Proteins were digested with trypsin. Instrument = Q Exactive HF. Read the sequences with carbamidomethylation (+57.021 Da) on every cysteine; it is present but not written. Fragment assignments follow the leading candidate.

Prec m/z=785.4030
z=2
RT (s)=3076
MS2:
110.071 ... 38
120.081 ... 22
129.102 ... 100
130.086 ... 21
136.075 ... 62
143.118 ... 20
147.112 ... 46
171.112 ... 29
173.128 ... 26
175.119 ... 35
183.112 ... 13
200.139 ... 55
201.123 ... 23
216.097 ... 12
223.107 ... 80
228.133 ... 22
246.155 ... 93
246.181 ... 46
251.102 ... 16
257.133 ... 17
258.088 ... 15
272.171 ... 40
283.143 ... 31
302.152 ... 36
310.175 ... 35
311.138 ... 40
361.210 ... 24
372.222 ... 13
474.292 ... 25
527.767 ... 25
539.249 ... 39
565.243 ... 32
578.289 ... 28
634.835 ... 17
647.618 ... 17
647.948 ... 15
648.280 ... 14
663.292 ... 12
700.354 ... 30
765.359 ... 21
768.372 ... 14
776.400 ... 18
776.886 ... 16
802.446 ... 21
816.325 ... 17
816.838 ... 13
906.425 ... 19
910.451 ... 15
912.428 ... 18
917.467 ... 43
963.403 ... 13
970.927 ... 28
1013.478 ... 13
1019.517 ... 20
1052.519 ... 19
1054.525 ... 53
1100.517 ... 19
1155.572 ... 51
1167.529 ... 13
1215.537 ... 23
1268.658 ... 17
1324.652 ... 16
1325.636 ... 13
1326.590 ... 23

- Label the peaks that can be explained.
  Imm-H 110.071, a2 143.118, b2 171.112, y1 175.119, y2 246.155, b3 302.152, y9++ 527.767, y10++ 578.289, y11++ 634.835, y12++ 700.354, b7 768.372, precursor-H2O++ 776.400, precursor-NH3++ 776.886, y7 802.446, y8 917.467, y9 1054.525, y10 1155.572, y11 1268.658, b12 1324.652

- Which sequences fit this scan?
  AVMLTHDNLLTDAR, secure, 99%
Another precursor seems to contribute: NLQDSTFSISEDSK [z=2] - y1 147.112, b2 228.133, y5 565.243, y7 765.359, y8 912.428, y9 1013.478, y11 1215.537